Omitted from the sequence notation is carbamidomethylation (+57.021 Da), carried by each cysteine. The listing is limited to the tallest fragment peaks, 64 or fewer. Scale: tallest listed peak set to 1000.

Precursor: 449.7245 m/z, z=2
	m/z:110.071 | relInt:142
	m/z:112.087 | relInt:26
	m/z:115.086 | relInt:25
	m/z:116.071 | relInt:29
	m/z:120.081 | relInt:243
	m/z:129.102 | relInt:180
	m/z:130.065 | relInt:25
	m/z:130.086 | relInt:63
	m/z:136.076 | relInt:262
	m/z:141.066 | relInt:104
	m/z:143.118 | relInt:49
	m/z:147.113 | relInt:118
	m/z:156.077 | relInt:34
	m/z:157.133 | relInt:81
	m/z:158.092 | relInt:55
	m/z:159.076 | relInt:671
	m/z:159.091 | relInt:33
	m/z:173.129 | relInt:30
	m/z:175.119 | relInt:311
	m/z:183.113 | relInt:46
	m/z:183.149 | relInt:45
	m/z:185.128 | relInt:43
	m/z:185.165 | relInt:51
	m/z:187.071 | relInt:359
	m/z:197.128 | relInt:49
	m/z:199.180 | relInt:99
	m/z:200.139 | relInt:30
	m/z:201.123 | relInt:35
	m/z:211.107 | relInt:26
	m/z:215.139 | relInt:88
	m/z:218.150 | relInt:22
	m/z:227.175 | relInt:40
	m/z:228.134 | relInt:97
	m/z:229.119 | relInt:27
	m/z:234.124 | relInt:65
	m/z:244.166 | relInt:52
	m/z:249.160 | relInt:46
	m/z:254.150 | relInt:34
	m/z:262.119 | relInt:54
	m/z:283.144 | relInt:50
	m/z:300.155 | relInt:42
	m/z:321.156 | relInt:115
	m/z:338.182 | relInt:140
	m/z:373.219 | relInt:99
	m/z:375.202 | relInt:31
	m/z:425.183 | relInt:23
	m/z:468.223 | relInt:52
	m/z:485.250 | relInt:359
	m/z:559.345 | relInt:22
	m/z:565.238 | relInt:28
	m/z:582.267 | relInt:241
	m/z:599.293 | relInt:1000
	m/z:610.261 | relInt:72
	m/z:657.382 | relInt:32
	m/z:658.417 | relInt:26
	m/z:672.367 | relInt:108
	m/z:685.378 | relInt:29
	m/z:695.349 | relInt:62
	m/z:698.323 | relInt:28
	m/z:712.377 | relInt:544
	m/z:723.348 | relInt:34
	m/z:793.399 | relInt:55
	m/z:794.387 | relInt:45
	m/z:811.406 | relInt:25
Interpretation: DALNFYR - 0.99
Modified residues: none
Chemical formula: C41H59N11O12
Matched intensity: 70%
Cleavages seen: 5 of 6
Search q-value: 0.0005
Observed mass: 897.434 Da
Matched peaks:
| m/z | ion |
|---|---|
| 599.293 | y4 |
| 159.076 | a2 |
| 712.377 | y5 |
| 485.250 | y3 |
| 187.071 | b2 |
| 175.119 | y1 |
| 136.076 | imm. Y |
| 120.081 | imm. F |
| 582.267 | y4-NH3 |
| 338.182 | y2 |
| 321.156 | y2-NH3 |
| 228.134 | internal LN |
| 157.133 | internal AL-CO |
| 234.124 | internal NF-CO |
| 695.349 | y5-NH3 |
| 158.092 | y1-NH3 |
| 262.119 | internal NF |
| 468.223 | y3-NH3 |
| 185.128 | internal AL |
| 300.155 | b3 |
| 375.202 | internal LNF |
| 200.139 | internal LN-CO |
| 112.087 | imm. R-NH3 |
| 425.183 | internal NFY |

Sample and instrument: Proteolysis was carried out with trypsin. Instrument: Orbitrap Exploris 480; fragmentation: HCD.